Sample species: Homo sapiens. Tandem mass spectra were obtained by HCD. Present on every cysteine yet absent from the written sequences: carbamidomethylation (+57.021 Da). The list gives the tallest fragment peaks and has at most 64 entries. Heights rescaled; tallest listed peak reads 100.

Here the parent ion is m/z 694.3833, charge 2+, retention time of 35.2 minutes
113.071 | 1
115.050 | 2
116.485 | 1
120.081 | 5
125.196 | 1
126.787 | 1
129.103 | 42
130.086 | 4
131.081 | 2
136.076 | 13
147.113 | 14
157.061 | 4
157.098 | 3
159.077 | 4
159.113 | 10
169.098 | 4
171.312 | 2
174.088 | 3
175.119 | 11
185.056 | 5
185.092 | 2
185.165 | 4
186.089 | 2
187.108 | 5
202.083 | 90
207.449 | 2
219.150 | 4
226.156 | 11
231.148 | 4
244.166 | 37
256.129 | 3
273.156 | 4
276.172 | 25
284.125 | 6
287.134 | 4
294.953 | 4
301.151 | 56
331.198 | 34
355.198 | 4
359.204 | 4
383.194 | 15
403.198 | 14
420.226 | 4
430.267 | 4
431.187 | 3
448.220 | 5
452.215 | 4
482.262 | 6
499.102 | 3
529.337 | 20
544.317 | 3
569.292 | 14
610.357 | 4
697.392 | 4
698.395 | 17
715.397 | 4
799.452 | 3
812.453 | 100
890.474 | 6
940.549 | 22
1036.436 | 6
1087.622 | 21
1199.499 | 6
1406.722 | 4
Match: SNVFKPADVVSPK [99%]
Modifications: none; Formula: C63H102N16O19; Calculated monoisotopic mass: 1386.7507 Da; Precursor error: +1.0 ppm; Share of listed intensity explained: 80%; Species: Homo sapiens; Measured neutral mass: 1386.752 Da
Interpreted peaks:
113.071 | 1 (unassigned)
115.050 | 2 (unassigned)
116.485 | 1 (unassigned)
120.081 | 5 (Imm-F)
125.196 | 1 (unassigned)
126.787 | 1 (unassigned)
129.103 | 42 (y1-H2O)
130.086 | 4 (y1-NH3)
131.081 | 2 (unassigned)
136.076 | 13 (unassigned)
147.113 | 14 (y1)
157.061 | 4 (unassigned)
157.098 | 3 (SP-CO internal)
159.077 | 4 (unassigned)
159.113 | 10 (VS-CO internal)
169.098 | 4 (PA internal)
171.312 | 2 (unassigned)
174.088 | 3 (a2)
175.119 | 11 (unassigned)
185.056 | 5 (b2-NH3)
185.092 | 2 (SP internal)
185.165 | 4 (unassigned)
186.089 | 2 (unassigned)
187.108 | 5 (VS internal)
202.083 | 90 (b2)
207.449 | 2 (unassigned)
219.150 | 4 (unassigned)
226.156 | 11 (y2-H2O)
231.148 | 4 (unassigned)
244.166 | 37 (y2)
256.129 | 3 (unassigned)
273.156 | 4 (a3)
276.172 | 25 (FK internal)
284.125 | 6 (b3-NH3)
287.134 | 4 (unassigned)
294.953 | 4 (unassigned)
301.151 | 56 (b3)
331.198 | 34 (y3)
355.198 | 4 (unassigned)
359.204 | 4 (unassigned)
383.194 | 15 (PADV internal)
403.198 | 14 (unassigned)
420.226 | 4 (a4)
430.267 | 4 (y4)
431.187 | 3 (unassigned)
448.220 | 5 (b4)
452.215 | 4 (unassigned)
482.262 | 6 (PADVV internal)
499.102 | 3 (unassigned)
529.337 | 20 (y5)
544.317 | 3 (y10(2+))
569.292 | 14 (PADVVS internal)
610.357 | 4 (unassigned)
697.392 | 4 (y7-H2O)
698.395 | 17 (unassigned)
715.397 | 4 (y7)
799.452 | 3 (unassigned)
812.453 | 100 (y8)
890.474 | 6 (unassigned)
940.549 | 22 (y9)
1036.436 | 6 (unassigned)
1087.622 | 21 (y10)
1199.499 | 6 (unassigned)
1406.722 | 4 (unassigned)